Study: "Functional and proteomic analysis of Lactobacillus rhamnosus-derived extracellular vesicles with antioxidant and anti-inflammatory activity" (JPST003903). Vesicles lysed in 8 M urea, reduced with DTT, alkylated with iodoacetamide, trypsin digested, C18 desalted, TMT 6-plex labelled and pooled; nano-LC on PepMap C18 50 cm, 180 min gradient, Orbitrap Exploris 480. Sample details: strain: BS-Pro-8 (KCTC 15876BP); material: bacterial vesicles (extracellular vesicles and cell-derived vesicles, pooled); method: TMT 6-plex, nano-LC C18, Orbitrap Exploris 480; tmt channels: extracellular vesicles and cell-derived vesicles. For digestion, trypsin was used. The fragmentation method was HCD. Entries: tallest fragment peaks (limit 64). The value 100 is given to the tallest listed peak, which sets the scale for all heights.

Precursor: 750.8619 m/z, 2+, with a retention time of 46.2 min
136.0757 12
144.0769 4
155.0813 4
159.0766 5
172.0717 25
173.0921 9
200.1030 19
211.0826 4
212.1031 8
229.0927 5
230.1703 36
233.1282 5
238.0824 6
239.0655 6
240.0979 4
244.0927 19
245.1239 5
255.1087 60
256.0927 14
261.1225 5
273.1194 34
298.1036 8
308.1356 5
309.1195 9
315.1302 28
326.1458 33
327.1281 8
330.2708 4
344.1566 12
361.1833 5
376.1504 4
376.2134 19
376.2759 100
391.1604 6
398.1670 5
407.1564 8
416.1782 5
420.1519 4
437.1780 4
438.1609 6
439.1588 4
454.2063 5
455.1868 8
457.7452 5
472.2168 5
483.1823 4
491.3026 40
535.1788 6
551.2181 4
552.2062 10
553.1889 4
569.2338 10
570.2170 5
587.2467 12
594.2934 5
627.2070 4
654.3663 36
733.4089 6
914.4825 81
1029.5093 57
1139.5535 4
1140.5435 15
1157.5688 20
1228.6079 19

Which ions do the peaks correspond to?
376.2759 (y1), 491.3026 (y2), 654.3663 (y3), 914.4825 (y5), 457.7452 (y5(2+)), 1029.5093 (y6), 1157.5688 (y7), 1228.6079 (y8), 172.0717 (b2), 273.1194 (b3), 344.1566 (b4), 472.2168 (b5), 587.2467 (b6), 733.4089 (y4-H2O), 1139.5535 (y7-H2O), 1140.5435 (y7-NH3), 255.1087 (b3-H2O), 256.0927 (b3-NH3), 326.1458 (b4-H2O), 327.1281 (b4-NH3), 454.2063 (b5-H2O), 455.1868 (b5-NH3), 569.2338 (b6-H2O), 570.2170 (b6-NH3), 144.0769 (a2), 245.1239 (a3), 155.0813 (int. TA-H2O), 159.0766 (int. GT), 173.0921 (int. TA), 200.1030 (int. AQ), 233.1282 (int. YP-CO), 244.0927 (int. QD), 261.1225 (int. YP), 315.1302 (int. AQD), 376.1504 (int. DYP), 407.1564 (int. QDY), 416.1782 (int. TAQD), 136.0757 (imm Y), 230.1703 (tag ion)

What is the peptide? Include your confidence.
NGTAQDYPYDK(+229.16)
Est. probability: 0.99
Runners-up: none close

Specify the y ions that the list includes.
y1, y2, y3, y5, y6, y7 and y8.

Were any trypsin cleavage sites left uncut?
Zero.

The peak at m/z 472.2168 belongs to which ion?
m/z 472.2168: b5, the first 5 residues (NGTAQ), charge 1+.

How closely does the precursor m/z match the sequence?
theoretical_mz=750.8620; error=-0.2 ppm.